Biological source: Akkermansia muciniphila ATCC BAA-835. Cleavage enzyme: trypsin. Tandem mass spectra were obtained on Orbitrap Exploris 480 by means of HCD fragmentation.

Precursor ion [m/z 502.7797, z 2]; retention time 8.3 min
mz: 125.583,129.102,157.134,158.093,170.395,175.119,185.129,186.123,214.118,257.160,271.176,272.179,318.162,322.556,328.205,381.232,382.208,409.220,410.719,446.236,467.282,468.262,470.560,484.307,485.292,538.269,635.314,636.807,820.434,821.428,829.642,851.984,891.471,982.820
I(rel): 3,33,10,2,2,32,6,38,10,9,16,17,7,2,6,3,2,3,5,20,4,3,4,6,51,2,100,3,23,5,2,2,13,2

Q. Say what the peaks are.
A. 635.314 -> y5; 186.123 -> int GK; 175.119 -> y1; 820.434 -> y7; 446.236 -> y8 2+; 891.471 -> y8; 157.134 -> a2; 257.160 -> int AGK; 318.162 -> y5 2+; 185.129 -> b2; 410.719 -> y7 2+; 409.220 -> y3; 382.208 -> y6 2+; 158.093 -> y1-NH3; 538.269 -> y4

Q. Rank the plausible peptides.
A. IAGKPEYAR, almost certain, 99%

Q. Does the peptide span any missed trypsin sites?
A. No.